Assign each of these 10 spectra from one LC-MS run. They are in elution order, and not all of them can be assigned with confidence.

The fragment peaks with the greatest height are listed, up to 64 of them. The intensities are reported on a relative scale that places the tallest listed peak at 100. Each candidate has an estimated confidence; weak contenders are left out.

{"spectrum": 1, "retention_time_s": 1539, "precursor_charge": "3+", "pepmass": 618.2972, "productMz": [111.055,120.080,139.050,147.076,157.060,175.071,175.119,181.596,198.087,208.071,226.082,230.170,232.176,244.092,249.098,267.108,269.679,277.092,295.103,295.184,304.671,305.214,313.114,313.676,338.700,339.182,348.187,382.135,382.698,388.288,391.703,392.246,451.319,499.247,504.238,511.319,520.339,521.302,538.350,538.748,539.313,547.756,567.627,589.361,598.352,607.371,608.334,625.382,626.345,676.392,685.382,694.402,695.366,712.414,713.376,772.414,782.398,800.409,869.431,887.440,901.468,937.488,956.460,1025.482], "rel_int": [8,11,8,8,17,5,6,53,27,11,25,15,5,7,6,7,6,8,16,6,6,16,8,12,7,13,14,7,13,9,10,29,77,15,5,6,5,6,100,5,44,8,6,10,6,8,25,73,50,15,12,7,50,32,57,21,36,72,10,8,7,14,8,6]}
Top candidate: (+304.21)-SFSSSSS(+79.97)SSSSK(+304.21) (prob. 55%); else (+304.21)-SFSSSSSS(+79.97)SSSK(+304.21) (prob. 35%)
Same sequence; the site is what is uncertain.
Peak assignments, taking the likeliest candidate:
120.080 imm(F)
147.076 internal SS-CO
157.060 internal SS-H2O
175.071 internal SS
269.679 y2(2+)
305.214 intact tag
392.246 b1
451.319 y1
511.319 a2
520.339 y2-H2O
521.302 b2-H2O
538.350 y2
539.313 b2
598.352 a3
607.371 y3-H2O
608.334 b3-H2O
625.382 y3
626.345 b3
685.382 a4
694.402 y4-H2O
695.366 b4-H2O
712.414 y4
713.376 b4
772.414 a5
782.398 b5-H2O
800.409 b5
869.431 b6-H2O
887.440 b6
956.460 b7-H3PO4

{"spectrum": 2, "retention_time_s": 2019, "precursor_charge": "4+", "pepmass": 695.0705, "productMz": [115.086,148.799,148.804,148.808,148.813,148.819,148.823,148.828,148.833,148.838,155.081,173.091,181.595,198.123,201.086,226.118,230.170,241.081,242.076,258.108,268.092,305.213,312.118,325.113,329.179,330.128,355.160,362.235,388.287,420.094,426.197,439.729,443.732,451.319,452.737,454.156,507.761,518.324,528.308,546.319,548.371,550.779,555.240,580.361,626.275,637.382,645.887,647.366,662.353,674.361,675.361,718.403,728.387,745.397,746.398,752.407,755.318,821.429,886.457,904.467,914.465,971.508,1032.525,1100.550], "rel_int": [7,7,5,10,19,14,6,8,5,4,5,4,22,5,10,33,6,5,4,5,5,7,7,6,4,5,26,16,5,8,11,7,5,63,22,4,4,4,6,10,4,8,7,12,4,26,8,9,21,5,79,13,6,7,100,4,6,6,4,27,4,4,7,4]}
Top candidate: (+304.21)-GPSEAPQEAEAEEGATS(+79.97)DGEK(+304.21) (prob. 85%); else (+304.21)-GPSEAPQEAEAEEGAT(+79.97)SDGEK(+304.21) (prob. 10%)
Same sequence; the site is what is uncertain.
Peak assignments, taking the likeliest candidate:
155.081 internal AT-H2O
173.091 internal AT
198.123 internal PQ-CO
201.086 internal EA
226.118 internal PQ
258.108 internal QE
305.213 intact tag
312.118 internal EAE-H2O
330.128 internal EAE
355.160 internal PQE
362.235 b1
426.197 internal EAPQ
451.319 y1
518.324 a3
528.308 b3-H2O
546.319 b3
555.240 internal PQEAE
580.361 y2
626.275 internal PQEAEA
637.382 y3
647.366 a4
675.361 b4
718.403 a5
728.387 b5-H2O
746.398 b5
752.407 y4
821.429 y5-H3PO4
971.508 b7
1100.550 b8

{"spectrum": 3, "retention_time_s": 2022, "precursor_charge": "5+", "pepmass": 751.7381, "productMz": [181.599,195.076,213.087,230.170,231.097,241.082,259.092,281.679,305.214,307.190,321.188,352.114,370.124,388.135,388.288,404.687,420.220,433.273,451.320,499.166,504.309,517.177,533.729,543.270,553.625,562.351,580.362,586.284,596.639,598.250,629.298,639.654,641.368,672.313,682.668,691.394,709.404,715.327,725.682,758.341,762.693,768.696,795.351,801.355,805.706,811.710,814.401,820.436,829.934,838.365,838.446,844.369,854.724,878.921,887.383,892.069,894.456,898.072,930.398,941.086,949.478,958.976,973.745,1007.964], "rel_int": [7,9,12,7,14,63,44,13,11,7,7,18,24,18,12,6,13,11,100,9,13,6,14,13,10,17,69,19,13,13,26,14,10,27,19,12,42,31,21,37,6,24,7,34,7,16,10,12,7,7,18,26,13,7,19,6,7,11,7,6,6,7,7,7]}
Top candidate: (+304.21)-QAHS(+79.97)EEEK(+304.21)EEEEEEEEEQEEEK(+304.21) (prob. 99%)
Peak assignments:
231.097 internal EE-CO
241.082 internal EE-H2O
259.092 internal EE
281.679 y2-H2O(2+)
305.214 intact tag
321.188 b3(2+)
370.124 internal EEE-H2O
388.135 internal EEE
404.687 b4(2+)
420.220 b5-H3PO4(2+)
433.273 b1
451.320 y1
504.309 b2
517.177 internal EEEE
533.729 b6(2+)
543.270 b8(3+)
562.351 y2-H2O
580.362 y2
586.284 b9(3+)
598.250 b7(2+)
629.298 b10(3+)
641.368 b3
672.313 b11(3+)
691.394 y3-H2O
709.404 y3
715.327 b12(3+)
758.341 b13(3+)
801.355 b14(3+)
814.401 b8(2+)
820.436 y4-H2O
829.934 b9-H3PO4(2+)
838.446 y4
844.369 b15(3+)
878.921 b9(2+)
887.383 b16(3+)
894.456 b10-H3PO4(2+)
930.398 b17(3+)
949.478 y5-NH3
958.976 b11-H3PO4(2+)
1007.964 b11(2+)

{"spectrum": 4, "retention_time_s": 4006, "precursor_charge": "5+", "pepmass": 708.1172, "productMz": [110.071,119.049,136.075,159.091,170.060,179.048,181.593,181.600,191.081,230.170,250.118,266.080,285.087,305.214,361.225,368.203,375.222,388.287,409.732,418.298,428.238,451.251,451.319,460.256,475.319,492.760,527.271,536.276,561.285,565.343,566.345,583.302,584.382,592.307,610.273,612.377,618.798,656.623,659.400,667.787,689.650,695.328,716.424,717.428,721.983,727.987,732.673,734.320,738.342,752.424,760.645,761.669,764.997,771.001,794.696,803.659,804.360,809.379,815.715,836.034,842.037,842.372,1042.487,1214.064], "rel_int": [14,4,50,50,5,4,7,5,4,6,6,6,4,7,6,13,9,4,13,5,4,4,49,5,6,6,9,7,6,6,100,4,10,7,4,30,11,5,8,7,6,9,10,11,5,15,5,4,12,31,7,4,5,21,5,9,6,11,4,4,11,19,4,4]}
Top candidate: (+304.21)-IGHHS(+79.97)TSDDSS(+79.97)AYRSVDEVNYWDK(+304.21) (prob. 25%); else (+304.21)-IGHHS(+79.97)TSDDSSAYRS(+79.97)VDEVNYWDK(+304.21) (prob. 25%); else (+304.21)-IGHHS(+79.97)TSDDS(+79.97)SAYRSVDEVNYWDK(+304.21) (prob. 25%); else (+304.21)-IGHHS(+79.97)TSDDSSAYRSVDEVNY(+79.97)WDK(+304.21) (prob. 10%)
Same sequence; the site is what is uncertain.
Peak assignments, taking the likeliest candidate:
110.071 imm(H)
136.075 imm(Y)
159.091 imm(W)
305.214 intact tag
368.203 y3-NH3(2+)
375.222 b4(2+)
409.732 b5-H3PO4(2+)
418.298 b1
451.319 y1
460.256 b6-H3PO4(2+)
475.319 b2
561.285 b8-H3PO4(2+)
566.345 y2
584.382 a3
610.273 b8(2+)
612.377 b3
618.798 b9-H3PO4(2+)
667.787 b9(2+)
752.424 y3
760.645 b17(3+)
803.659 b18(3+)

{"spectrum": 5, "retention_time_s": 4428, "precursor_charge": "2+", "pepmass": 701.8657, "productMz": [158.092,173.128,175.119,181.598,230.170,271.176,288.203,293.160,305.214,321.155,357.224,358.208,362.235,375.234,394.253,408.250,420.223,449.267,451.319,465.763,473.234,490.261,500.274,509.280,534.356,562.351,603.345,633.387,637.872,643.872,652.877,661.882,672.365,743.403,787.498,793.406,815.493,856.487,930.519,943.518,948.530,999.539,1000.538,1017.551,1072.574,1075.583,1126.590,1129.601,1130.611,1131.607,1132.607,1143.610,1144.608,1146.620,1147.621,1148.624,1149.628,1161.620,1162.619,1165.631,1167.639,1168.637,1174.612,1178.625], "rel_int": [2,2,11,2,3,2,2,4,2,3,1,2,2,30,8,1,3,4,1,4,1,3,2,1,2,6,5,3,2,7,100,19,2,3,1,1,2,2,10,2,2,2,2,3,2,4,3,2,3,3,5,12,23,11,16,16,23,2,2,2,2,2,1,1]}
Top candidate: (+304.21)-GSLAS(+79.97)LDSLR (prob. 99%)
Peak assignments:
158.092 y1-NH3
175.119 y1
271.176 y2-NH3
288.203 y2
305.214 intact tag
357.224 y3-H2O
358.208 y3-NH3
362.235 b1
375.234 y3
449.267 b2
473.234 y4-NH3
490.261 y4
534.356 a3
562.351 b3
603.345 y5
633.387 b4
652.877 p-H3PO4(2+)
672.365 y6-H3PO4
743.403 y7-H3PO4
815.493 b6-H3PO4
856.487 y8-H3PO4
930.519 b7-H3PO4
943.518 y9-H3PO4
1017.551 b8-H3PO4

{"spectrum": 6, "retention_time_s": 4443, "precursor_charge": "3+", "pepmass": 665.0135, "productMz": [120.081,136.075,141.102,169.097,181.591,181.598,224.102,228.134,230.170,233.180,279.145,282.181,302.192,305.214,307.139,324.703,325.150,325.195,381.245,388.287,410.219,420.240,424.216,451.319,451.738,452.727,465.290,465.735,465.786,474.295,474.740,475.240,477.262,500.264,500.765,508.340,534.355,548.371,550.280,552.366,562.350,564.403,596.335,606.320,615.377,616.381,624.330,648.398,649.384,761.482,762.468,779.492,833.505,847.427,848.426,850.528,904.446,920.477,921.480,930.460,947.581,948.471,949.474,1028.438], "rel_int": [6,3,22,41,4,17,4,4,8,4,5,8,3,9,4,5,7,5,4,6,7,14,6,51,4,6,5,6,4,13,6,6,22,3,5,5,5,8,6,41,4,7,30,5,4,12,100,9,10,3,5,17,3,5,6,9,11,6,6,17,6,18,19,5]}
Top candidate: (+304.21)-DGFPS(+79.97)GTPALNTK(+304.21) (prob. 98%)
Peak assignments:
120.081 imm(F)
141.102 internal PA-CO
169.097 internal PA
228.134 internal LN
282.181 internal PAL
305.214 intact tag
324.703 y3-H2O(2+)
325.195 y3-NH3(2+)
381.245 y4-H2O(2+)
420.240 b1
451.319 y1
465.290 y6-H2O(2+)
465.786 y6-NH3(2+)
474.295 y6(2+)
477.262 b2
534.355 y2-H2O
552.366 y2
596.335 a3
606.320 b3-H2O
624.330 b3
648.398 y3-H2O
649.384 y3-NH3
761.482 y4-H2O
762.468 y4-NH3
779.492 y4
833.505 y5-NH3
847.427 b6-H3PO4
850.528 y5
947.581 y6
948.471 b7-H3PO4
949.474 b7-H3PO4+i
1028.438 b7-H2O

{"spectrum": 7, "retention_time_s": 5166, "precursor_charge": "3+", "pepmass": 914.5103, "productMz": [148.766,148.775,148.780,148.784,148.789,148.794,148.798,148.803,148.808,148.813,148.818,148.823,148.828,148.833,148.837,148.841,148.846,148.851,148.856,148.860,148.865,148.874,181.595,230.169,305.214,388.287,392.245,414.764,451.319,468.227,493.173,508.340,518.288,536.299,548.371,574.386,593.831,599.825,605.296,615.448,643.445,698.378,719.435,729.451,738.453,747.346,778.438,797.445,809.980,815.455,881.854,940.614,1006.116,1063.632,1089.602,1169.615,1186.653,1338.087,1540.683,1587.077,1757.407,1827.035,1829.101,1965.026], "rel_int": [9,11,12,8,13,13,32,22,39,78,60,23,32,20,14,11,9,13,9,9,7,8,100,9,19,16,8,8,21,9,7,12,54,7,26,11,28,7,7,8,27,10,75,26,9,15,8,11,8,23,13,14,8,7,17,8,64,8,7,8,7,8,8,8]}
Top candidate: (+304.21)-SGS(+79.97)PTVPIK(+304.21)PPC(+57.02)IPNGK(+304.21) (prob. 75%); else (+304.21)-SGSPT(+79.97)VPIK(+304.21)PPC(+57.02)IPNGK(+304.21) (prob. 25%)
Same sequence; the site is what is uncertain.
Peak assignments, taking the likeliest candidate:
305.214 intact tag
392.245 b1
451.319 y1
468.227 internal PPC(+57.02)I
508.340 y2
518.288 b3-H3PO4
593.831 y8(2+)
643.445 internal PIK(+304.21)
719.435 y4
729.451 b9-H3PO4(2+)
778.438 b9(2+)
809.980 y9(2+)
815.455 b6-H3PO4
881.854 p-H3PO4(3+)
940.614 internal PTVPIK(+304.21)
1063.632 y14(2+)
1089.602 y7
1186.653 y8
1829.101 y11

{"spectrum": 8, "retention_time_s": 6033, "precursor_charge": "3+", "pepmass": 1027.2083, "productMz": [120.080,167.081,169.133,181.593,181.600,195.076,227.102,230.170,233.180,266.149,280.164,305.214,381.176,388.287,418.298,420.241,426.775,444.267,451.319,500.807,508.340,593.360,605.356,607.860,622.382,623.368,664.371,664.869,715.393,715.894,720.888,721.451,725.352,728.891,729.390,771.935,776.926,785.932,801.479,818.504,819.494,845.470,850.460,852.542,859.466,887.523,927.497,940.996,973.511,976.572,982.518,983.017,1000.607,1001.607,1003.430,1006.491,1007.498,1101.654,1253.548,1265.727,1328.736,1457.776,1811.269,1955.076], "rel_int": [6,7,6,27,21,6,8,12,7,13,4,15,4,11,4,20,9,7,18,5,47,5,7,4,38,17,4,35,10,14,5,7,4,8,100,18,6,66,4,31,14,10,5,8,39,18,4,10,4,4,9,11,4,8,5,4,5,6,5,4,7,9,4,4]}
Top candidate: (+304.21)-DK(+304.21)PTYDEIFYTLS(+79.97)PVNGK(+304.21) (prob. 99%)
Peak assignments:
120.080 imm(F)
305.214 intact tag
420.241 b1
426.775 b2(2+)
444.267 y6-H3PO4(2+)
451.319 y1
500.807 y7-H3PO4(2+)
508.340 y2
605.356 y3-NH3
622.382 y3
664.869 b6(2+)
721.451 y4
729.390 b7(2+)
776.926 b8-H2O(2+)
785.932 b8(2+)
801.479 y5-NH3
818.504 y5
850.460 b9-H2O(2+)
852.542 b2
859.466 b9(2+)
887.523 y6-H3PO4
940.996 b10(2+)
982.518 b11-H2O(2+)
983.017 b11-NH3(2+)
1000.607 y7-H3PO4
1006.491 y14-H2O(2+)
1101.654 y8-H3PO4
1328.736 b6
1457.776 b7

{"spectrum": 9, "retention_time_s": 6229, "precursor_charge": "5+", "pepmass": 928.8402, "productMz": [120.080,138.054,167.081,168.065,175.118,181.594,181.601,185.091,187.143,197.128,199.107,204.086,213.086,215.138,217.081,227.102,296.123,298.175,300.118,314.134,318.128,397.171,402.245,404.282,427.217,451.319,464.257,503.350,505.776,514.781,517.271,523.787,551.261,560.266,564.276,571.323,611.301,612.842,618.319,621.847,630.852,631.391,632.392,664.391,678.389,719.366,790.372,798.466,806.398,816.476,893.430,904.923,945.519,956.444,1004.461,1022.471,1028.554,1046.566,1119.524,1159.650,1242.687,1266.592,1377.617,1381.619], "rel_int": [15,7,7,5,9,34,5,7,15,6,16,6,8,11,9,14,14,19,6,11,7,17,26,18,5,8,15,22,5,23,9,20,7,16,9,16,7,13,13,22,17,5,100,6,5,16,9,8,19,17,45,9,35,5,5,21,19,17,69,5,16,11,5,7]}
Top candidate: (+304.21)-VVEPSETLTIVSETPTEVHPEPS(+79.97)PSTMDFPESSTTDVQR (prob. 35%); else (+304.21)-VVEPSETLT(+79.97)IVSETPTEVHPEPSPSTMDFPESSTTDVQR (prob. 15%); else (+304.21)-VVEPSETLTIVSET(+79.97)PTEVHPEPSPSTMDFPESSTTDVQR (prob. 10%); else (+304.21)-VVEPSETLTIVSETPTEVHPEPSPS(+79.97)TMDFPESSTTDVQR (prob. 10%)
Same sequence; the site is what is uncertain.
Peak assignments, taking the likeliest candidate:
120.080 imm(F)
167.081 internal PS-H2O
175.118 y1
185.091 internal PS
187.143 internal TL-CO
197.128 internal TL-H2O
199.107 internal TP
215.138 internal TL
217.081 internal SE
227.102 internal EP
296.123 internal EPS-H2O
300.118 internal SET-H2O
314.134 internal EPS
318.128 internal SET
402.245 y3
404.282 b1
427.217 internal PTEV
503.350 b2
517.271 y4
551.261 y10-H2O(2+)
560.266 y10(2+)
564.276 internal PTEVH
618.319 y5
632.392 b3
719.366 y6
798.466 b5-H2O
806.398 y7
816.476 b5
893.430 y8
945.519 b6
1004.461 y9-H2O
1022.471 y9
1028.554 b7-H2O
1046.566 b7
1119.524 y10
1159.650 b8
1242.687 b9-H2O
1266.592 y11
1381.619 y12

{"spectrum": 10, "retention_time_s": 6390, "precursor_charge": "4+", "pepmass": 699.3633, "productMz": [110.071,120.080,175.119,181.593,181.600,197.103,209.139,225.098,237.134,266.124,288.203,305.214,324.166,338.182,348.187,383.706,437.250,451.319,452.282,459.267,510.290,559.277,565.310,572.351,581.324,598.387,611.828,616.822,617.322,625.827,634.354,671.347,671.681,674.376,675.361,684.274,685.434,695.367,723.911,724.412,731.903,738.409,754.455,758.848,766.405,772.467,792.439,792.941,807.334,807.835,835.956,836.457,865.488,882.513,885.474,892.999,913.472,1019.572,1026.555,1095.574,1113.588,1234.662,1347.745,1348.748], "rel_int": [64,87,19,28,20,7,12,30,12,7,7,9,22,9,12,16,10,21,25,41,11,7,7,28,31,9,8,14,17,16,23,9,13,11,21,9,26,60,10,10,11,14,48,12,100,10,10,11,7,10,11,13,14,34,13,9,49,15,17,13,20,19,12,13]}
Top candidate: (+304.21)-FENAFLSHVISQHQS(+79.97)LLGNIR (prob. 99%)
Peak assignments:
110.071 imm(H)
120.080 imm(F)
175.119 y1
197.103 internal SH-CO
209.139 internal HV-CO
225.098 internal SH
237.134 internal HV
266.124 internal QH
288.203 y2
305.214 intact tag
324.166 internal SHV
338.182 internal LSH
437.250 internal LSHV
452.282 b1
459.267 y4
510.290 y9-H3PO4(2+)
559.277 y9(2+)
572.351 y5
581.324 b2
616.822 b8-H2O(2+)
617.322 b8-H2O(2+)+i
625.827 b8(2+)
674.376 y12-H3PO4(2+)
675.361 b9(2+)
685.434 y6
695.367 b3
723.911 y13-H3PO4(2+)
724.412 y13-H3PO4(2+)+i
731.903 b10(2+)
738.409 a4
754.455 y7-H3PO4
766.405 b4
792.439 y14-H3PO4(2+)
792.941 y14-H3PO4(2+)+i
835.956 y15-H3PO4(2+)
836.457 y15-H3PO4(2+)+i
882.513 y8-H3PO4
885.474 a5
913.472 b5
1019.572 y9-H3PO4
1026.555 b6
1095.574 b7-H2O
1113.588 b7
1234.662 y11-H3PO4
1347.745 y12-H3PO4
1348.748 y12-H3PO4+i

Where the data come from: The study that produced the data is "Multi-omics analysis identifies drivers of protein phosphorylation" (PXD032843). The sample under study is from Mus musculus. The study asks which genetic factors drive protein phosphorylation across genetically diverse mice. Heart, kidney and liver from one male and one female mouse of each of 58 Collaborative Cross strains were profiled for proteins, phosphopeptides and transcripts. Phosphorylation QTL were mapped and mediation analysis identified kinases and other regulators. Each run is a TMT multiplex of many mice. The sample: strain: Collaborative Cross strains (mixed in multiplex); material: heart; treatment: fasted 6 hours; extract: Fe-NTA phosphopeptide enrichment; multiplexed samples: male and female mice of 58 Collaborative Cross strains plus pooled reference. The digestion used trypsin. Fragmentation = HCD.